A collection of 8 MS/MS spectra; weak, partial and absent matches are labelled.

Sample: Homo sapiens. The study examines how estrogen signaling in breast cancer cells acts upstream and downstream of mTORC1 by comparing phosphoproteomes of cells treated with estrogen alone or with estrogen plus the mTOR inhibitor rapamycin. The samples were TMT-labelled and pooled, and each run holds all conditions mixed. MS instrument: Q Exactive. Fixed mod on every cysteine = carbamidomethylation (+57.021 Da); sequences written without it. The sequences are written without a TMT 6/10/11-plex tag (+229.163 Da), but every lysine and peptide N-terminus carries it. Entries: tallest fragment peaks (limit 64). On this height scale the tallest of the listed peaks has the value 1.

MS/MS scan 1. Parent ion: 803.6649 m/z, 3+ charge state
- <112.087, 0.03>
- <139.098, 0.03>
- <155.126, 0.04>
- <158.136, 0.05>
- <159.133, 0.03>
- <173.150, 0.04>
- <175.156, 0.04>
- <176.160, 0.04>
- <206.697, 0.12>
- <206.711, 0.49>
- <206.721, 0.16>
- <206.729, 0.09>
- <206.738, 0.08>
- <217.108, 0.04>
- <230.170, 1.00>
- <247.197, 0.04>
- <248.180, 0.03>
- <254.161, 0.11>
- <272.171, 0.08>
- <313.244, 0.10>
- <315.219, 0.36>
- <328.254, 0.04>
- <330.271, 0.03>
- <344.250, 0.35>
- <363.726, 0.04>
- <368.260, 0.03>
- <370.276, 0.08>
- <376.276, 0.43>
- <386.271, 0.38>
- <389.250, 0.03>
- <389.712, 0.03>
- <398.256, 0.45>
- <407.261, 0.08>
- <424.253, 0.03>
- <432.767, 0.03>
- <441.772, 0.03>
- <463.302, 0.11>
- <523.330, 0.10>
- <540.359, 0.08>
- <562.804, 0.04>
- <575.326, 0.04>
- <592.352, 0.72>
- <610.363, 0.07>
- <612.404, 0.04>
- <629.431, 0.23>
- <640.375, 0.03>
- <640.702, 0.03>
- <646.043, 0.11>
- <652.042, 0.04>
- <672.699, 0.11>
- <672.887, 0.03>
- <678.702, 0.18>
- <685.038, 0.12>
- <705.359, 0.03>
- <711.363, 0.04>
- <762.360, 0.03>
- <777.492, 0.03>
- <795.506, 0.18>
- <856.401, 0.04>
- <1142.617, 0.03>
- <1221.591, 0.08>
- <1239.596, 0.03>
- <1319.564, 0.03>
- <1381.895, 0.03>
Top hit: unassigned

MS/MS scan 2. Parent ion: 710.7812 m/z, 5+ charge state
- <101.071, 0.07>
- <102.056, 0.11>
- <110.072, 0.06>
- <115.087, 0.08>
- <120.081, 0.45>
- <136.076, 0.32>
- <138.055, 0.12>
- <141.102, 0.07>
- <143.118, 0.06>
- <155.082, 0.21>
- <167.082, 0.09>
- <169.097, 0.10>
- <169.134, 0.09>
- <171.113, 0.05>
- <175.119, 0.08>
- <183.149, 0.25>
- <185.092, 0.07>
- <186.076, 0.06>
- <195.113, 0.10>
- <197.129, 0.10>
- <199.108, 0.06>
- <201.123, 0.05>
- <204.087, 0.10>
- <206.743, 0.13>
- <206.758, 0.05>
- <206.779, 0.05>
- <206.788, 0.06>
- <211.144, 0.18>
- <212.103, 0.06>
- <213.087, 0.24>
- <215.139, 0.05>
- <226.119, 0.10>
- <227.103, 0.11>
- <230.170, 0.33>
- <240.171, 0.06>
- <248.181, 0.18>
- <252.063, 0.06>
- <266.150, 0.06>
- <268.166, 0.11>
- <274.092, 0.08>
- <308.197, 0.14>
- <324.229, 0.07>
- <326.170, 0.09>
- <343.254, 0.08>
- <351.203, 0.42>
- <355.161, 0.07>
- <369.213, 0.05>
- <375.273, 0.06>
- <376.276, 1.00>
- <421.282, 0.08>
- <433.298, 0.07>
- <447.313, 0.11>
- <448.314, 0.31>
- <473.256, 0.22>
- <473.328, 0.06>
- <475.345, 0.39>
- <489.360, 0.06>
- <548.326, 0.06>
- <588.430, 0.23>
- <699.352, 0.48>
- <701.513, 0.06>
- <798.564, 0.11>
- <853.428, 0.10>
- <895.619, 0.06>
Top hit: none found

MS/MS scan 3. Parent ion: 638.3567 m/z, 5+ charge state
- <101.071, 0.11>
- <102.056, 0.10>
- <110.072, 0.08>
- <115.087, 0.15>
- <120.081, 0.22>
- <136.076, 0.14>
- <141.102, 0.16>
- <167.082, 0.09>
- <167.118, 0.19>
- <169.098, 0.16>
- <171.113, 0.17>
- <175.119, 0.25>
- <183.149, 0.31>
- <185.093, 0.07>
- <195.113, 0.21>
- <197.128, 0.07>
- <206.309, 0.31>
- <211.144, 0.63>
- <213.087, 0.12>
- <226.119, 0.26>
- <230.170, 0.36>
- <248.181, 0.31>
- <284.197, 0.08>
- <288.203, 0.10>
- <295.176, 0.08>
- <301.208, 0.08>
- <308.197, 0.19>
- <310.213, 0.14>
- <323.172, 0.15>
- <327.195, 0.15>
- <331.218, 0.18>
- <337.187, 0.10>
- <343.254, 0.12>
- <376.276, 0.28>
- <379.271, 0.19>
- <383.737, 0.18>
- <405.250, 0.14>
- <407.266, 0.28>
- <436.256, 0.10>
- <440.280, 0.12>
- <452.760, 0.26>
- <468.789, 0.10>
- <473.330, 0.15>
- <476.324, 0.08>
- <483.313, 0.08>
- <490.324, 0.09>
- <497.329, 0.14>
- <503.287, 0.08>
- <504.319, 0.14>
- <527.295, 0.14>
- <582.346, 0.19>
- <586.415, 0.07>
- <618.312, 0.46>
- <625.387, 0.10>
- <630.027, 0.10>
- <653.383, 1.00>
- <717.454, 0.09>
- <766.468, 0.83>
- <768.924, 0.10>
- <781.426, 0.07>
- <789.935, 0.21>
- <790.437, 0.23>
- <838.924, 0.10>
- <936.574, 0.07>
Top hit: no confident match

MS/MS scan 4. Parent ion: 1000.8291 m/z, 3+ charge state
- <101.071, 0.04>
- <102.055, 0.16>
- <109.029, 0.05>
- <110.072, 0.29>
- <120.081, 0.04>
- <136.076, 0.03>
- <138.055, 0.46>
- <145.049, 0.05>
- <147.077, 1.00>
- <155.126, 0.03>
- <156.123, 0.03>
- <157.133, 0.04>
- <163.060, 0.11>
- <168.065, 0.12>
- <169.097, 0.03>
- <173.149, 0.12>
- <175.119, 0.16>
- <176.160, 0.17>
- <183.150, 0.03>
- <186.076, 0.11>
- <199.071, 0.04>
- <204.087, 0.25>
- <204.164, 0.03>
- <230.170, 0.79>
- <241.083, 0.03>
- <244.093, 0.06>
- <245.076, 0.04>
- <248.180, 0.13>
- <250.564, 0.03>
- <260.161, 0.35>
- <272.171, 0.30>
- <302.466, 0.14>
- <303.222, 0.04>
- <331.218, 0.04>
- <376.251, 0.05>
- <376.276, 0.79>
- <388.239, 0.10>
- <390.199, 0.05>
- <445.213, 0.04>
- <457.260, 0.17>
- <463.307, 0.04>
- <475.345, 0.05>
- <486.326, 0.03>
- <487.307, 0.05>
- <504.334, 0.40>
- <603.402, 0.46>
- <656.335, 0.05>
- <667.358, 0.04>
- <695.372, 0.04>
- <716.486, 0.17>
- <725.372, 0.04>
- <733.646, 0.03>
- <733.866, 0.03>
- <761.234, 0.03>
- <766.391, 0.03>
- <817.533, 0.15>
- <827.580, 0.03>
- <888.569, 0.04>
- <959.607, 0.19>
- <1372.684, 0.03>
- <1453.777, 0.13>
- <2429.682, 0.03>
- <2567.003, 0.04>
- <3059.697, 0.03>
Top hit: no confident match

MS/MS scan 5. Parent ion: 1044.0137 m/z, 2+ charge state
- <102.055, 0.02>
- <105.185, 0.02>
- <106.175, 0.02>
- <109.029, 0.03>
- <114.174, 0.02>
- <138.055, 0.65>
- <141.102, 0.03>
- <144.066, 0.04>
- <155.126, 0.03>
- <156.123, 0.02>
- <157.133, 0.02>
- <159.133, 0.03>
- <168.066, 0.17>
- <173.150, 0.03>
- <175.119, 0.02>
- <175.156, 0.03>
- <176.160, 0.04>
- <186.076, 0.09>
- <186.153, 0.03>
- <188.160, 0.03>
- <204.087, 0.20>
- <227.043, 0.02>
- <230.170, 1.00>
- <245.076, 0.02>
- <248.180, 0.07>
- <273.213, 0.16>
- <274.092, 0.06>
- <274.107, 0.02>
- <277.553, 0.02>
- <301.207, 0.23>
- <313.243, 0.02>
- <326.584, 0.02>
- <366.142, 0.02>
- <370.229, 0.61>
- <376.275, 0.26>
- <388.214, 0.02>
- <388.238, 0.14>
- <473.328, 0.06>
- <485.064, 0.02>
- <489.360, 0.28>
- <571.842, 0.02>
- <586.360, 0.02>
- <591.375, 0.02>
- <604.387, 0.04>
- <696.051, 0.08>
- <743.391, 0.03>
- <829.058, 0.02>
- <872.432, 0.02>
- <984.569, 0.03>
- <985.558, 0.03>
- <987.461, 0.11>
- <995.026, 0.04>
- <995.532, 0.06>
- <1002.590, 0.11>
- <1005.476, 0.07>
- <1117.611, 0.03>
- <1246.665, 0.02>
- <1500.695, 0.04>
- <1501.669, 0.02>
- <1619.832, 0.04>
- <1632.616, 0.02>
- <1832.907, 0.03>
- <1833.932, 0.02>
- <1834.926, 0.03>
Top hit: AS(ph)PFEEDQNRDLK (very high)
PTMs: phosphorylation on S2 | Stretches of unproven order: P3-E5, Q8-R10
Assignments:
- 102.06: E immonium
- 230.17: intact tag
- 273.21: a1+
- 301.21: b1+
- 370.23: b2-H3PO4+
- 376.28: y1+
- 489.36: y2+
- 604.39: y3+
- 743.39: b5-H3PO4+
- 872.43: b6-H3PO4+
- 985.56: y6-NH3+
- 987.46: b7-H3PO4+
- 995.03: precursor-H3PO4++
- 995.53: precursor-H3PO4++ iso1
- 1002.59: y6+
- 1117.61: y7+
- 1246.67: y8+
- 1500.70: b11-H3PO4+
- 1619.83: y11+

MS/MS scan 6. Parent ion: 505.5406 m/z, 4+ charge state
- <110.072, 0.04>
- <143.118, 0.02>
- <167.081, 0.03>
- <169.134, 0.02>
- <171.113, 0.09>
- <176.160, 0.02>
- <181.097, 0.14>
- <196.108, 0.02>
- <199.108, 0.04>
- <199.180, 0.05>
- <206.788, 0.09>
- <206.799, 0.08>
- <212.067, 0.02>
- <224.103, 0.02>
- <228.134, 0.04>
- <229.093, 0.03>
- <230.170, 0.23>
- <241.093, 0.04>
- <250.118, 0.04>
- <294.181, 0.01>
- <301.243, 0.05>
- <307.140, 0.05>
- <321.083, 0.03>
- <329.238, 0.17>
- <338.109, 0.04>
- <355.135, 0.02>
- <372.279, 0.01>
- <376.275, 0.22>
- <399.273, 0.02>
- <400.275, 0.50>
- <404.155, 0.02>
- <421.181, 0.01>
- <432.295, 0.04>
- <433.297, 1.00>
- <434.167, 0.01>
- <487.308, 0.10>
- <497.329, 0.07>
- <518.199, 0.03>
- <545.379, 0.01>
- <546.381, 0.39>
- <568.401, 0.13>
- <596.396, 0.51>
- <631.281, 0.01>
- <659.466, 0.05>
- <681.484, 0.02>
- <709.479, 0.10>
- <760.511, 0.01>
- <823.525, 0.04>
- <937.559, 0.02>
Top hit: unknown

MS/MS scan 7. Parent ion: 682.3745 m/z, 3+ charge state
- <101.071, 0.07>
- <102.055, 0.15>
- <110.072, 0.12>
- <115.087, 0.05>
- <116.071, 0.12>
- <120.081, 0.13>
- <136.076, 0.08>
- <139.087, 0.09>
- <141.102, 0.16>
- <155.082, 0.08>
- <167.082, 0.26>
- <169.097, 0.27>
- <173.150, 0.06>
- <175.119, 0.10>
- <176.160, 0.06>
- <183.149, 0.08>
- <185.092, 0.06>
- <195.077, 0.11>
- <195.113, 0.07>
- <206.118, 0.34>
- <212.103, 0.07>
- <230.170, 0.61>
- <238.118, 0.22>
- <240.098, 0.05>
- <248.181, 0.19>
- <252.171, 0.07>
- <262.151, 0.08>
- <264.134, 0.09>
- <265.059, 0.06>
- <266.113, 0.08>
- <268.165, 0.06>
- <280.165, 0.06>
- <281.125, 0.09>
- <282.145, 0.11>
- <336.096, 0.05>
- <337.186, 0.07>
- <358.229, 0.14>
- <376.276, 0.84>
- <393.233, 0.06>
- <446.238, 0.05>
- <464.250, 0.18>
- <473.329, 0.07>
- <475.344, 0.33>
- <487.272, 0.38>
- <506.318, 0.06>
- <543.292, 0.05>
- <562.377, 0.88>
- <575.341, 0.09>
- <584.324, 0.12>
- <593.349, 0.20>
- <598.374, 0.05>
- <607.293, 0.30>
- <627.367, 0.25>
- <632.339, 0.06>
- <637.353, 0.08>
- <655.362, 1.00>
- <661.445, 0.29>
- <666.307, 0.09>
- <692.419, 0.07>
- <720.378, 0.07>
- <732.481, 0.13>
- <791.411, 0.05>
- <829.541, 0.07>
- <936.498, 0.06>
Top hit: QEPAPPSLS(ph)PAVSVK (very high)
PTMs: phosphorylation on S9 | Stretches of unproven order: P5-S7, L8-S9
Assignments:
- 101.07: Q immonium
- 102.06: E immonium
- 141.10: internal PA-CO
- 167.08: internal PS-H2O
- 169.10: internal PA
- 185.09: internal PS
- 195.11: internal PP
- 230.17: intact tag
- 264.13: internal PPS-H2O
- 265.06: internal S(ph)P
- 268.17: internal PAV
- 282.15: internal PPS
- 336.10: internal S(ph)PA
- 358.23: b1+
- 376.28: y1+
- 475.34: y2+
- 487.27: b2+
- 506.32: y8-H3PO4++
- 562.38: y3+
- 584.32: b3+
- 627.37: a4+
- 637.35: b4-H2O+
- 655.36: b4+
- 661.45: y4+
- 732.48: y5+
- 829.54: y6+
- 936.50: b7+

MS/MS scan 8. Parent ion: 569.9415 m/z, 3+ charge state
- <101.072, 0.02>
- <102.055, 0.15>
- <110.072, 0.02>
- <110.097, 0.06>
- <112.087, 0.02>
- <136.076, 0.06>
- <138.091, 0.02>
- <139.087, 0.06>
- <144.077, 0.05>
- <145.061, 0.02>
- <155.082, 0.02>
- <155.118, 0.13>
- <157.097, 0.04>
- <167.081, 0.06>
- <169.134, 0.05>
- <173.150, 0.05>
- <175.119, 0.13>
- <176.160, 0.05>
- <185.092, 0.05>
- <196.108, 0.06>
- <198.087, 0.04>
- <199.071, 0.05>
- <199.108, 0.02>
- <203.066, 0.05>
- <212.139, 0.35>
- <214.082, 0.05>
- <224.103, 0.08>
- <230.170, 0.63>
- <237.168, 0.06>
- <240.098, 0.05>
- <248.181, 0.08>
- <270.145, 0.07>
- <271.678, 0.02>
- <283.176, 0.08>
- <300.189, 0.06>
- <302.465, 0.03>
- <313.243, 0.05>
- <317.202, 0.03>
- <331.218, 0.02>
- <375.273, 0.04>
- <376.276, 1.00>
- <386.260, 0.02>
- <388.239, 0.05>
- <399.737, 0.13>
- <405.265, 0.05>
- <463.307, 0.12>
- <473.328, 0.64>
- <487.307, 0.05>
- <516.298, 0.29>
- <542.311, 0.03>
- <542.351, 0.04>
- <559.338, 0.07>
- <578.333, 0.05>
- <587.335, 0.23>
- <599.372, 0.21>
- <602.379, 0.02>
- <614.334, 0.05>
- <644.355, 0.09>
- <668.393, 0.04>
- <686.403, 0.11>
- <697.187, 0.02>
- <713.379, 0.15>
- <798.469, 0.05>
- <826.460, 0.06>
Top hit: SAQTS(ph)AS(ph)VNPK (low) or SAQT(ph)SAS(ph)VNPK (very low) or SAQT(ph)S(ph)ASVNPK (very low)
Assignments, assuming the first:
- 101.07: Q immonium
- 230.17: intact tag
- 237.17: y2++
- 317.20: b1+
- 376.28: y1+
- 388.24: b2+
- 473.33: y2+
- 516.30: b3+